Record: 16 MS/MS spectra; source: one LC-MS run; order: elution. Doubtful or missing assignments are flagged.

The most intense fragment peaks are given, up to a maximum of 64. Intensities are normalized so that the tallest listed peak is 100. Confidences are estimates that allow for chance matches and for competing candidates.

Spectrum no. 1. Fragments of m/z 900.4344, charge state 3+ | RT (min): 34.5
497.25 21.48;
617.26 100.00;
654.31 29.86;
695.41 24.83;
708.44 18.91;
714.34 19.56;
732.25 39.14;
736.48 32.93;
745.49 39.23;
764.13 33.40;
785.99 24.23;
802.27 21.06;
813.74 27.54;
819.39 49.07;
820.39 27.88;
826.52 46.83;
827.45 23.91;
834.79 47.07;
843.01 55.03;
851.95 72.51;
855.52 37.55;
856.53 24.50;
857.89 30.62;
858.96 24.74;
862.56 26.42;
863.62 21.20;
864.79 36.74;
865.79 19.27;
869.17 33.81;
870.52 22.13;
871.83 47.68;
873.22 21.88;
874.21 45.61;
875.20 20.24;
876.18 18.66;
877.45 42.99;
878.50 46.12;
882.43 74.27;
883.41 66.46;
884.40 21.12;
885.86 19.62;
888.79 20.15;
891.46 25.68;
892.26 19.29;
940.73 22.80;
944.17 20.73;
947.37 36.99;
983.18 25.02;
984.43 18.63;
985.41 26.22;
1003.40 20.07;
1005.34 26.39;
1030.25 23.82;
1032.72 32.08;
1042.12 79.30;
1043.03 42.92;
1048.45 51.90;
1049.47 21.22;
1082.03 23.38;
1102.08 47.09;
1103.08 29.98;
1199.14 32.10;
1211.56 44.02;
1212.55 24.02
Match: KRPDFASSGQWEVYTQSN(+0.98)GKEQR, 0.98
Precursor error: +2.9 ppm
Assigned peaks: [(497.25, "b4"), (617.26, "y5"), (695.41, "b12²⁺"), (714.34, "y6-H2O or b19³⁺"), (732.25, "y6"), (802.27, "b7 or y7-NH3"), (819.39, "y7"), (820.39, "y7 13C"), (826.52, "b14²⁺"), (857.89, "y22³⁺"), (947.37, "y8"), (1042.12, "b18²⁺"), (1048.45, "y9"), (1049.47, "y9 13C"), (1102.08, "y19²⁺"), (1199.14, "b21²⁺"), (1211.56, "y10"), (1212.55, "y10 13C")]

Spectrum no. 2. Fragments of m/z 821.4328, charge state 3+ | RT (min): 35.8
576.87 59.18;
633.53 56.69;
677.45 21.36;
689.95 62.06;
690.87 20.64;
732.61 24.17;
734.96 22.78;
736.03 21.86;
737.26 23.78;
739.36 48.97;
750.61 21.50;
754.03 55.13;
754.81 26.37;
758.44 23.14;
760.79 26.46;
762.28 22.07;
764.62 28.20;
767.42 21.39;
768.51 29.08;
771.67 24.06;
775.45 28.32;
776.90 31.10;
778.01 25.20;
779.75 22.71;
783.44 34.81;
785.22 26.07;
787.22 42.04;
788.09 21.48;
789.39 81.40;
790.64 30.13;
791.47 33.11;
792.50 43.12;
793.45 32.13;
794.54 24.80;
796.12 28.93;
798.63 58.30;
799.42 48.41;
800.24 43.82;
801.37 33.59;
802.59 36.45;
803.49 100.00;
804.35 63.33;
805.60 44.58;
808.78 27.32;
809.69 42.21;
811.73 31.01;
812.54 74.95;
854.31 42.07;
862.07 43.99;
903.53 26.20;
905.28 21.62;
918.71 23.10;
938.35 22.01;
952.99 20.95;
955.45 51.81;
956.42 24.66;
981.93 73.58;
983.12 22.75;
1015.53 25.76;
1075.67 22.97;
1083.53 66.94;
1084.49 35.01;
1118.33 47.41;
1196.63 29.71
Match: ILATEDRSEHLIQTDTVNLHR isolated at M+1, 0.99
Assigned peaks: [(576.87, "b10²⁺"), (633.53, "b11²⁺"), (689.95, "b12²⁺"), (739.36, "y6"), (754.03, "b13²⁺"), (854.31, "y7"), (862.07, "b15²⁺"), (903.53, "b16-H2O²⁺"), (952.99, "b17-H2O²⁺"), (955.45, "y8"), (956.42, "y8 13C"), (1015.53, "b9"), (1075.67, "b19²⁺"), (1083.53, "y9"), (1084.49, "y9 13C"), (1118.33, "y19²⁺"), (1196.63, "y10")]

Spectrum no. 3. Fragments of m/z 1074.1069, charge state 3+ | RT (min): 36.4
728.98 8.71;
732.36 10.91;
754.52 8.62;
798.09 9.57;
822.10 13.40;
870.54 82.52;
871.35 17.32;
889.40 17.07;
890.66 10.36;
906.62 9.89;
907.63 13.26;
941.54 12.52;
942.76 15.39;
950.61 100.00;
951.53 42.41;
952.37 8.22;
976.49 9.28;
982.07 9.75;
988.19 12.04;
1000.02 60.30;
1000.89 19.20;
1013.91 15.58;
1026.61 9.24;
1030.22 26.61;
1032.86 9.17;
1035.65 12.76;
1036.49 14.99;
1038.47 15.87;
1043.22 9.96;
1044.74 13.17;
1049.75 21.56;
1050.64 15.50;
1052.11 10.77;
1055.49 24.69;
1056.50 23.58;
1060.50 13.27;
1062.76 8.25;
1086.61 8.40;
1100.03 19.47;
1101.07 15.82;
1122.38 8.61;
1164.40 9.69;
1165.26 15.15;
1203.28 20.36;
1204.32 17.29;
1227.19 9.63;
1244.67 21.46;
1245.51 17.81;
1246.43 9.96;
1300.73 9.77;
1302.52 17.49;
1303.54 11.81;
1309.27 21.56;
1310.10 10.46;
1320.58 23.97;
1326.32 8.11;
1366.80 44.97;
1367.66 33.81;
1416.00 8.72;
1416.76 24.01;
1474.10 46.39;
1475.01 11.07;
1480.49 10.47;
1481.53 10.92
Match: C(+57.02)LDVDEC(+57.02)ETVVC(+57.02)PGENEKC(+57.02)ENTEGGYR isolated at M+1, 0.90
Assigned peaks: [(728.98, "y12²⁺"), (732.36, "b6"), (822.10, "y14²⁺"), (870.54, "y15²⁺"), (950.61, "y16²⁺"), (1000.02, "y17²⁺"), (1049.75, "y18²⁺"), (1100.03, "y19²⁺"), (1122.38, "b9"), (1164.40, "y20²⁺"), (1244.67, "y21²⁺"), (1302.52, "b11-H2O"), (1303.54, "b11-H2O 13C"), (1309.27, "y22²⁺"), (1320.58, "b11"), (1366.80, "y23²⁺"), (1416.00, "y24²⁺"), (1480.49, "b12"), (1481.53, "b12 13C")]

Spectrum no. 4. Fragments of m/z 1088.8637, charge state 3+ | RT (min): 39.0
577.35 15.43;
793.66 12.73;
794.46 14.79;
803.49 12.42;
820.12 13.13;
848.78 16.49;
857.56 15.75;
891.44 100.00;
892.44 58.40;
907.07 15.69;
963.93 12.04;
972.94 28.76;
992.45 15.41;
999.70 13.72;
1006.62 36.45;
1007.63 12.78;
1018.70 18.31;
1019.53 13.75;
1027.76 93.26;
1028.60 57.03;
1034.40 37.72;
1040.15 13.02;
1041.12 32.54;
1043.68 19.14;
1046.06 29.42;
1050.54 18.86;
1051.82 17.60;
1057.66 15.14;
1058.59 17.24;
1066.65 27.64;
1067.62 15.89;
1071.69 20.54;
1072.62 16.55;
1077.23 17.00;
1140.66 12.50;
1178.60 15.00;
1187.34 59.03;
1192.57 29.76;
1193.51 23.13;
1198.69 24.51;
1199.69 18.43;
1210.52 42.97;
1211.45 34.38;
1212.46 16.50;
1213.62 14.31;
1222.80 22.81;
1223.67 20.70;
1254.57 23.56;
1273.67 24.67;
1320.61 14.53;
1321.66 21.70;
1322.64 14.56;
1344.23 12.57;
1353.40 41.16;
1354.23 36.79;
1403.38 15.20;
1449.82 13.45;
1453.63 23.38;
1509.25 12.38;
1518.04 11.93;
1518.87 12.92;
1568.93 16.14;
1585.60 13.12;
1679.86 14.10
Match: KTETVC(+57.02)TFQDGALVQ(+0.98)HQQWDGKESTITR, 0.35 / KTETVC(+57.02)TFQDGALVQHQ(+0.98)QWDGKESTITR, 0.30 / KTETVC(+57.02)TFQ(+0.98)DGALVQHQQWDGKESTITR, 0.15 / KTETVC(+57.02)TFQDGALVQHQQ(+0.98)WDGKESTITR, 0.10 / something unlisted, 0.10
Assigned peaks (top candidate): [(577.35, "y5"), (793.66, "y13²⁺"), (891.44, "y8"), (892.44, "y8 13C"), (963.93, "y16²⁺ or b17-H2O²⁺"), (972.94, "b17²⁺"), (999.70, "y17²⁺"), (1006.62, "y9"), (1007.63, "y9 13C"), (1027.76, "y18²⁺"), (1178.60, "b20-H2O²⁺"), (1187.34, "b20²⁺"), (1192.57, "y10"), (1210.52, "b10"), (1211.45, "b10 13C"), (1273.67, "y22²⁺"), (1320.61, "y11"), (1353.40, "y23²⁺"), (1403.38, "y24²⁺"), (1453.63, "y25²⁺"), (1518.04, "y26²⁺"), (1568.93, "y27²⁺"), (1585.60, "y13"), (1679.86, "b15")]

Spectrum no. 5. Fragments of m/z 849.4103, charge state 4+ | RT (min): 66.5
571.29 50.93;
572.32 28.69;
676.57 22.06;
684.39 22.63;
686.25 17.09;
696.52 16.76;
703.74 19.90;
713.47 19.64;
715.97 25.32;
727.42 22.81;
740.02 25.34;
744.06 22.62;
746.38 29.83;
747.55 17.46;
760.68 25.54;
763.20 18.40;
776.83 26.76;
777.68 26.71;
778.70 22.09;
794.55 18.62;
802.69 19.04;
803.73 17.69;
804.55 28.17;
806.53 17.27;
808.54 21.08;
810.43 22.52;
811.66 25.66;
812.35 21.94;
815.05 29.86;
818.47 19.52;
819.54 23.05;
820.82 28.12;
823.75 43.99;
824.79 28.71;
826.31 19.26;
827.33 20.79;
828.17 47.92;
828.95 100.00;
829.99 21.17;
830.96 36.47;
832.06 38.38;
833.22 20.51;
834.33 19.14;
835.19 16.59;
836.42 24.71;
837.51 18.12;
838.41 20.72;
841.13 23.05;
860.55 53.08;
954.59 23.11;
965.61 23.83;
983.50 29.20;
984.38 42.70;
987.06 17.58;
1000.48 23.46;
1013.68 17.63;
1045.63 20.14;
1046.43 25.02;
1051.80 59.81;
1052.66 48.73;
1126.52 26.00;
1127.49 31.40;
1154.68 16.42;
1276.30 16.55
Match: unassigned

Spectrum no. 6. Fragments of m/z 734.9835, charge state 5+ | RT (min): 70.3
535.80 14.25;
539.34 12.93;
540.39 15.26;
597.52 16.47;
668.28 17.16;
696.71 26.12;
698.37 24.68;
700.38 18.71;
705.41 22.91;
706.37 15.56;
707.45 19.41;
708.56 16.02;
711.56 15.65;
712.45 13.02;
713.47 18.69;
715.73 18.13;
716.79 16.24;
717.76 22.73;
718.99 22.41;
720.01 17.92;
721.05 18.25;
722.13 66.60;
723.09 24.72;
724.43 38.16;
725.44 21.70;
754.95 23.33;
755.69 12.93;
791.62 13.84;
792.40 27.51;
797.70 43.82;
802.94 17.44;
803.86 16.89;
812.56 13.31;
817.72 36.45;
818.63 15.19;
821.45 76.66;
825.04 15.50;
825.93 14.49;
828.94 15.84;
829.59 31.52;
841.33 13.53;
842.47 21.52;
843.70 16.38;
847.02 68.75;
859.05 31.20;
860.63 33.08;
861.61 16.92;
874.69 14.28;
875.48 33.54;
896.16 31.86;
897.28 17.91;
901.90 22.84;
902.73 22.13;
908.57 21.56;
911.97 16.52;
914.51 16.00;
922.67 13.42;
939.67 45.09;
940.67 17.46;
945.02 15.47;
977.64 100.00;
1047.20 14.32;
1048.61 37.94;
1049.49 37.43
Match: QSKPVTTPEEIAQVATISAN(+0.98)GDKDIGNIISDAMKK, 0.90 / QSKPVTTPEEIAQVATISANGDKDIGN(+0.98)IISDAMKK, 0.05
Precursor error: +1.1 ppm
Assigned peaks (top candidate): [(540.39, "b5"), (724.43, "b7-H2O"), (725.44, "b7-H2O 13C"), (754.95, "b14²⁺ or y22³⁺"), (792.40, "y7"), (797.70, "y23³⁺"), (821.45, "y24³⁺ or b8-H2O"), (859.05, "y25³⁺"), (860.63, "y16²⁺"), (896.16, "y17²⁺"), (939.67, "y18²⁺")]

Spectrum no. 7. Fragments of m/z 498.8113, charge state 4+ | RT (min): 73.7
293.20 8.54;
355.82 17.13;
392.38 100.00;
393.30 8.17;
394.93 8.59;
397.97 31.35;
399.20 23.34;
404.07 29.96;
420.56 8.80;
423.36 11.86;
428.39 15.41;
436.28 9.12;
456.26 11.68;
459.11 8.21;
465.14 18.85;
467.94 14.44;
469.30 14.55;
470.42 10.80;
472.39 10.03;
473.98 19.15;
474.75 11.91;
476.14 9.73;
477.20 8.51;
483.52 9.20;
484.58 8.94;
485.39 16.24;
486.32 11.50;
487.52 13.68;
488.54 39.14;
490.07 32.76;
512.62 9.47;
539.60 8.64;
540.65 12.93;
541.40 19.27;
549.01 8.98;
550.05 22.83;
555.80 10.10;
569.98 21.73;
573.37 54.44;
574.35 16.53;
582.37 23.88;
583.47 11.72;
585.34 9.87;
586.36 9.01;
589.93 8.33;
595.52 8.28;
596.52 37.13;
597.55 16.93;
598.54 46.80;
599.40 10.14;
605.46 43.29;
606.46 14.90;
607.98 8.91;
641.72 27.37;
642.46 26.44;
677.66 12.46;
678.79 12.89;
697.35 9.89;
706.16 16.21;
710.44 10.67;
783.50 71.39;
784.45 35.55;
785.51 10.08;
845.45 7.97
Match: AKVAVLGASGGIGQPLSLLLK, 0.99
Precursor error: +0.9 ppm
Assigned peaks: [(355.82, "b8²⁺"), (392.38, "y7²⁺"), (456.26, "b11²⁺ or y8²⁺"), (469.30, "b5"), (541.40, "y10²⁺ or b13²⁺"), (569.98, "y11²⁺"), (573.37, "y5"), (574.35, "y5 13C"), (582.37, "b6"), (583.47, "b6 13C"), (596.52, "b14-H2O²⁺"), (598.54, "y12²⁺"), (605.46, "b14²⁺"), (677.66, "y14²⁺"), (706.16, "y15²⁺"), (710.44, "b8 or b16²⁺"), (783.50, "y7"), (784.45, "y7 13C")]

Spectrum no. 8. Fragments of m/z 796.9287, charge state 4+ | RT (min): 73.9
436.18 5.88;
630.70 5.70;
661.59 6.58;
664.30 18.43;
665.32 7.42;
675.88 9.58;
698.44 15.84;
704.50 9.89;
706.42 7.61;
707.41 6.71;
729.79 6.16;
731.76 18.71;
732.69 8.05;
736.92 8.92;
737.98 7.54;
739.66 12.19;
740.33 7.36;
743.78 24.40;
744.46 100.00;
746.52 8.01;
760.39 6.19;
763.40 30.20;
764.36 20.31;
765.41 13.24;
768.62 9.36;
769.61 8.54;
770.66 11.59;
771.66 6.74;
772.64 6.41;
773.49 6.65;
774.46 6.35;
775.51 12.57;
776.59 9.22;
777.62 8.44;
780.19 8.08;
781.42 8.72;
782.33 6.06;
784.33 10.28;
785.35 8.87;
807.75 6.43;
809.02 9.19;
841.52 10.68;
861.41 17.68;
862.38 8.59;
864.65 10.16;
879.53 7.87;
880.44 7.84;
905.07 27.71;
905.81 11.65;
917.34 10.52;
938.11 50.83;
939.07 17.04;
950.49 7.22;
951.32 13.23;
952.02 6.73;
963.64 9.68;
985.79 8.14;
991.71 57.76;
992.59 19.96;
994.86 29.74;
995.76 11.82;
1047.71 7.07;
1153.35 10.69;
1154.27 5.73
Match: VIPELN(+0.98)GKLTGMAFRVPTPNVSVVDLTC(+57.02)R, 0.45 / VIPELNGKLTGMAFRVPTPN(+0.98)VSVVDLTC(+57.02)R, 0.05 / something unlisted, 0.50
Assigned peaks (top candidate): [(436.18, "y3"), (664.30, "y5"), (665.32, "y5 13C"), (706.42, "b7-H2O"), (736.92, "b14²⁺"), (763.40, "y6"), (864.65, "b16²⁺"), (963.64, "b18²⁺"), (991.71, "y27³⁺"), (1153.35, "b22-H2O²⁺")]

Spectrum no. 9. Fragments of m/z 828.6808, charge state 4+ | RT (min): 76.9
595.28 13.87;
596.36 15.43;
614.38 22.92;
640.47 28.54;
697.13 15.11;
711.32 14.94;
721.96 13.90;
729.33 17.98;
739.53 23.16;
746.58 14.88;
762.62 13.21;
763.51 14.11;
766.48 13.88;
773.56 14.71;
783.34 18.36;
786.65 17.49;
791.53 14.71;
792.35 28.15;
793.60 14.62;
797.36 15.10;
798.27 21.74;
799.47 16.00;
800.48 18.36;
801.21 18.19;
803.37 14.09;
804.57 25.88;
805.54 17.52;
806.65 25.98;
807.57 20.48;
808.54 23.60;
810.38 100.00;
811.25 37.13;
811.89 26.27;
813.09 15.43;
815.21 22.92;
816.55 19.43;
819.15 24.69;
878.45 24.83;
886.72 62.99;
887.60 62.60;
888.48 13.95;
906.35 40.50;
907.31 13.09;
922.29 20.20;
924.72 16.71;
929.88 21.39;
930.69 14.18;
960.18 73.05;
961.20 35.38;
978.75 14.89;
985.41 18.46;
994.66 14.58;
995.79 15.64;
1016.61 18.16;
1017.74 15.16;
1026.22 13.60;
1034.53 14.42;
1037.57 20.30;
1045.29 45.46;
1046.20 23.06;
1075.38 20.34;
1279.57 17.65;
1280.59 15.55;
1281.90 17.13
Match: IPEALAGPPNDFGLFLSDDDPKKGIWLEAGK isolated at M+1, 0.70 / IPEALAGPPN(+0.98)DFGLFLSDDDPKKGIWLEAGK, 0.05 / something unlisted, 0.25
Assigned peaks (top candidate): [(595.28, "b6"), (816.55, "y7"), (886.72, "y16²⁺"), (906.35, "y25³⁺"), (960.18, "y17²⁺"), (1016.61, "y18²⁺"), (1045.29, "y19²⁺"), (1279.57, "b13"), (1280.59, "b13 13C"), (1281.90, "y23²⁺")]

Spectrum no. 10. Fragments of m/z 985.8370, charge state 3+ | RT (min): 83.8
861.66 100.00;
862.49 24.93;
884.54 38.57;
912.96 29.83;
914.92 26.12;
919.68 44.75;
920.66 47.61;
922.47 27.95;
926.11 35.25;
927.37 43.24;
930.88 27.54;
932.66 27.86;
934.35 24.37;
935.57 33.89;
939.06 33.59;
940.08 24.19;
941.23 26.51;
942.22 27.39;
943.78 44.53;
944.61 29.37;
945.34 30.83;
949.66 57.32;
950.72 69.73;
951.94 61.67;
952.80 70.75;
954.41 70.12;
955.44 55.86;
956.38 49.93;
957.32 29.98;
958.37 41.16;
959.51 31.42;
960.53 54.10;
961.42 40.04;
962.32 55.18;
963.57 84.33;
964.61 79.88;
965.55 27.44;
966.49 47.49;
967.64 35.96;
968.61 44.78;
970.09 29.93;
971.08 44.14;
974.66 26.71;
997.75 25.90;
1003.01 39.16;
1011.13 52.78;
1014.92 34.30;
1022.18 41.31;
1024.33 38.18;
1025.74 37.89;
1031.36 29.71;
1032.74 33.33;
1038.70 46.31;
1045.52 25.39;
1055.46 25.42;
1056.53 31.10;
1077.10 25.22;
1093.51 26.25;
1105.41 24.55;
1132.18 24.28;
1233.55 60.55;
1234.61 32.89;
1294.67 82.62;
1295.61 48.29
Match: WLKGQGVYLGMPGC(+57.02)LPAYDALAGEFIK isolated at M+1, 0.90
Assigned peaks: [(861.66, "y16²⁺"), (914.92, "b17²⁺"), (932.66, "b8"), (963.57, "y9"), (1045.52, "b9"), (1093.51, "y20²⁺"), (1233.55, "b11"), (1234.61, "b11 13C"), (1294.67, "y12"), (1295.61, "y12 13C")]

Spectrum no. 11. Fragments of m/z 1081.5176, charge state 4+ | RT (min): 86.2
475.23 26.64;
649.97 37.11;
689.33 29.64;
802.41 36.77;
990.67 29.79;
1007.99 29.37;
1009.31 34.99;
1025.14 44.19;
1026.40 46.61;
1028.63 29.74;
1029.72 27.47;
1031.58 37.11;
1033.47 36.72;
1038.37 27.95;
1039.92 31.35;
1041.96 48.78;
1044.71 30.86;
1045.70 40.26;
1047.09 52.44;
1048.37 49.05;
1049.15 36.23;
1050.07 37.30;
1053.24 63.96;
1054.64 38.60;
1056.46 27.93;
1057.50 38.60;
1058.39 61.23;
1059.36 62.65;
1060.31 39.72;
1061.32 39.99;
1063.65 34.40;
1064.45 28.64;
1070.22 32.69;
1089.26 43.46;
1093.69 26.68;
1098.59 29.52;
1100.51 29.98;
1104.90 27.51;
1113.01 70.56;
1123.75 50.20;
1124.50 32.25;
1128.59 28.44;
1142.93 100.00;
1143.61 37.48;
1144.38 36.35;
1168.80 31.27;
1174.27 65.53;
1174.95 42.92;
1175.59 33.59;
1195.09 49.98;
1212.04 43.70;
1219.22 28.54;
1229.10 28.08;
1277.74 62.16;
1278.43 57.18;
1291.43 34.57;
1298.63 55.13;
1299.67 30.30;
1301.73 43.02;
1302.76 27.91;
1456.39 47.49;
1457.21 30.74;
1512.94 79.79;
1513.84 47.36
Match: LC(+57.02)YVALDFEQEMATAASSSSLEKSYELPDGQVITIGNER isolated at M+1, 0.50 / something unlisted, 0.50
Assigned peaks: [(475.23, "y4"), (689.33, "y6"), (802.41, "y7"), (1028.63, "y29³⁺"), (1038.37, "b19²⁺"), (1093.69, "b9-H2O"), (1124.50, "y20²⁺"), (1212.04, "y22²⁺"), (1298.63, "y12"), (1299.67, "y12 13C"), (1456.39, "b26²⁺"), (1512.94, "b27²⁺")]

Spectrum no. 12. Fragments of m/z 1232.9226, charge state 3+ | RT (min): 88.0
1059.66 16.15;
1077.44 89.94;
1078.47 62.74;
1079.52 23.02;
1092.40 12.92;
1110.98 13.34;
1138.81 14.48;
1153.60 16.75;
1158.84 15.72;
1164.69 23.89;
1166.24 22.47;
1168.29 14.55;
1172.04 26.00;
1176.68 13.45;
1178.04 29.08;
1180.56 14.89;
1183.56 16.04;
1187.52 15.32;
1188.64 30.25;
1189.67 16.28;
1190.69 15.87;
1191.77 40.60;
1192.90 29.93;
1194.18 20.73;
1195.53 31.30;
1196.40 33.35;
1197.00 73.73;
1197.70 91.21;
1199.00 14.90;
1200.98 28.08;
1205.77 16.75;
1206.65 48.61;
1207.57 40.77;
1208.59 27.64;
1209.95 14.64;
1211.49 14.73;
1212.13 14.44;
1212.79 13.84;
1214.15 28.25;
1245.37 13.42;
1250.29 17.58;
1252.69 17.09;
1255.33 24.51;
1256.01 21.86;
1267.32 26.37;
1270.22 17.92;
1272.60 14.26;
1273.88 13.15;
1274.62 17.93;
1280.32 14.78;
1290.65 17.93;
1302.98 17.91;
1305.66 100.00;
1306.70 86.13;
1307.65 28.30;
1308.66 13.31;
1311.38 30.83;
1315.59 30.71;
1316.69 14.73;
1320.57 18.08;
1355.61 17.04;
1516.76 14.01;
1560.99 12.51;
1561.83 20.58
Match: KIGYNPDTVAFVPISGWNGDNMLEPSAN(+0.98)MPWFK, 0.70 / something unlisted, 0.30
Assigned peaks: [(1059.66, "b10"), (1197.00, "y21²⁺"), (1206.65, "b11"), (1305.66, "b12"), (1306.70, "b12 13C"), (1320.57, "y11")]

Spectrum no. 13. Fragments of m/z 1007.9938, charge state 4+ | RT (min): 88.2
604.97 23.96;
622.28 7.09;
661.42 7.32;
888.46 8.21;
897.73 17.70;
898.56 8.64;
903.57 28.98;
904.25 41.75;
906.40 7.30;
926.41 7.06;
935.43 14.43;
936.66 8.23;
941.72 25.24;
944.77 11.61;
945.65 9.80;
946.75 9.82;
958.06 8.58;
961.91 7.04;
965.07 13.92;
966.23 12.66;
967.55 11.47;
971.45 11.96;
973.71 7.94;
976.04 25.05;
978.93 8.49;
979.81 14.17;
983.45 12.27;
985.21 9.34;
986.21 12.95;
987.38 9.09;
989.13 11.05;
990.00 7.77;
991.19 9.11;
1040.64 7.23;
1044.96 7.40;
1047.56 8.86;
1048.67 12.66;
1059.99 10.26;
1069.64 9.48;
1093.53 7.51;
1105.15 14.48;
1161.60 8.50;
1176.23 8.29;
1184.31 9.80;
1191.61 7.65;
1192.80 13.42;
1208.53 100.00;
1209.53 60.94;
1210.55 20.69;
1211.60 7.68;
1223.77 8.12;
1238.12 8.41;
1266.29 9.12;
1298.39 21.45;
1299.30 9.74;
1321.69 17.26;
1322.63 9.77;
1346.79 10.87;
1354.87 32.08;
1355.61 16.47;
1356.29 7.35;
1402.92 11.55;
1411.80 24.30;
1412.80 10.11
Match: AYSGSQIDILIDQGKDDEFLSNGQLLPDNFIAACTEK, 0.90
Precursor error: +2.5 ppm
Assigned peaks: [(604.97, "y11²⁺"), (622.28, "y6"), (661.42, "y12²⁺"), (935.43, "b9"), (967.55, "y18²⁺"), (1048.67, "b19²⁺ or b10"), (1093.53, "y10-H2O"), (1105.15, "b20²⁺"), (1161.60, "b11"), (1191.61, "y11-NH3"), (1208.53, "y11"), (1209.53, "y11 13C"), (1298.39, "b24²⁺"), (1321.69, "y12"), (1322.63, "y12 13C"), (1354.87, "b25²⁺")]

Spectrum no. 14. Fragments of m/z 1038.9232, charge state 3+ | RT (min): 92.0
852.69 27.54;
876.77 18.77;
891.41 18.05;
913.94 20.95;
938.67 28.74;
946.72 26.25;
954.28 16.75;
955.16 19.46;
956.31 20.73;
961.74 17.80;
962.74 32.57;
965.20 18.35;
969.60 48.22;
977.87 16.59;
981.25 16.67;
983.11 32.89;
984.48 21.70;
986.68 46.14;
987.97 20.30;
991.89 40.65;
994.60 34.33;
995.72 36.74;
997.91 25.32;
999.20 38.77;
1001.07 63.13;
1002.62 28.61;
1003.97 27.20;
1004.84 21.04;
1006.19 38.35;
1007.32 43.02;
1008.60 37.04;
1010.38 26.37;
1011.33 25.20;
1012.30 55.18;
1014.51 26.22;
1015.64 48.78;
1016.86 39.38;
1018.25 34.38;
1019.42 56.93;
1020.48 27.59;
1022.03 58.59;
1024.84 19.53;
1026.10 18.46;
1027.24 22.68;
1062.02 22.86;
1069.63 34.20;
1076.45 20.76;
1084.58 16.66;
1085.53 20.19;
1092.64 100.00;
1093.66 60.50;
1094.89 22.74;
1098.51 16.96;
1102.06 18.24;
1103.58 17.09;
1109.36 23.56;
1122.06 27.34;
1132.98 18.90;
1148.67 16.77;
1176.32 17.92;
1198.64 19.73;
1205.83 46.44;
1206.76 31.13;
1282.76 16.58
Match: NDEELNKLLGGVTIAQGGVLPNIQAVLLPK isolated at M+1, 0.35 / something unlisted, 0.65
Assigned peaks: [(955.16, "b19²⁺"), (994.60, "y20²⁺"), (995.72, "y9"), (1069.63, "b9"), (1092.64, "y10"), (1093.66, "y10 13C"), (1205.83, "y11"), (1206.76, "y11 13C"), (1282.76, "b12")]

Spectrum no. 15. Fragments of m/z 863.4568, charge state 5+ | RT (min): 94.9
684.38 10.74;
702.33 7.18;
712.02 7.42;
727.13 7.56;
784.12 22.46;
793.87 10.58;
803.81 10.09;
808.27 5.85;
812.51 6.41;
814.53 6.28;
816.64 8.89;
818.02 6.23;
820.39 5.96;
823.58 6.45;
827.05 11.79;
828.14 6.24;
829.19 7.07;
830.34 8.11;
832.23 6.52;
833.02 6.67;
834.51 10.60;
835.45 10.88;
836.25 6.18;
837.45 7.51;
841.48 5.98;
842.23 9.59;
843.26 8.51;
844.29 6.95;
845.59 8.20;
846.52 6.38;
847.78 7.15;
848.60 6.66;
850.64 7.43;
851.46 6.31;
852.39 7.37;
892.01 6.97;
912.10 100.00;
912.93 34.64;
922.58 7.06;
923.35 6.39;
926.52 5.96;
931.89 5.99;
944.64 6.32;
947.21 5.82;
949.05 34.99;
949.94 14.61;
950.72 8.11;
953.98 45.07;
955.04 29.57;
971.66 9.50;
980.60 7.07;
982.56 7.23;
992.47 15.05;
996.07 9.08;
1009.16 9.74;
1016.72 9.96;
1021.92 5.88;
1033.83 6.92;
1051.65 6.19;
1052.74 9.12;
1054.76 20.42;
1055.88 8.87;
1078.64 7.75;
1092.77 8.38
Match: not identified

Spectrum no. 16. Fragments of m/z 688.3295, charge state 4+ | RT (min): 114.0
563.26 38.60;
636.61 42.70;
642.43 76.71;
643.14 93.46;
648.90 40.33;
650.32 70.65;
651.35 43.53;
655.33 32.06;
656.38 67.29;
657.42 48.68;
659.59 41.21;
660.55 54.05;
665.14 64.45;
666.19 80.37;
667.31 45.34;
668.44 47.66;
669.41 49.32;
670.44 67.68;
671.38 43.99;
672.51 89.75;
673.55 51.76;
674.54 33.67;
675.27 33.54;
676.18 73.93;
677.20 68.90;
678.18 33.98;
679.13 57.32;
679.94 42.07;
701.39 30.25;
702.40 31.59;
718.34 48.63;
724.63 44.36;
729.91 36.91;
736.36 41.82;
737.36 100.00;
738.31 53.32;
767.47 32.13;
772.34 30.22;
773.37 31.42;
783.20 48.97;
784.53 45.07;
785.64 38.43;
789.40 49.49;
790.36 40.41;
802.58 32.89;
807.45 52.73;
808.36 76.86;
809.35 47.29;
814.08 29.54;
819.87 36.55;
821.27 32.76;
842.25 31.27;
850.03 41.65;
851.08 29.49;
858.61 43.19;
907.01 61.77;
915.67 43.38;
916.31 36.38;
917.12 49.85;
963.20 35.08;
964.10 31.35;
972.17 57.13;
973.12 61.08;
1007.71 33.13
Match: EKLCYVALDFEQEMATAASSSSLEK, 0.90
Precursor error: +2.3 ppm
Assigned peaks: [(563.26, "y5"), (650.32, "y6"), (656.38, "y13²⁺ or b11²⁺"), (736.36, "b6"), (737.36, "y7"), (738.31, "y7 13C"), (807.45, "b7"), (808.36, "y8"), (809.35, "y8 13C"), (858.61, "y16²⁺")]

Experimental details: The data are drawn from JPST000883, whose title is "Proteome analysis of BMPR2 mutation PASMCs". The sample under study is from Mus musculus. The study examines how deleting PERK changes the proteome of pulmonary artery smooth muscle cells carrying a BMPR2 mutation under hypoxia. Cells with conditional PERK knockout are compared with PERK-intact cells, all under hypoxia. Recorded for this sample: material: pulmonary artery smooth muscle cells; treatment: hypoxia. Digested with trypsin. The instrument was Orbitrap Fusion ETD. Low-resolution MS/MS; allow 0.5 m/z on fragment masses.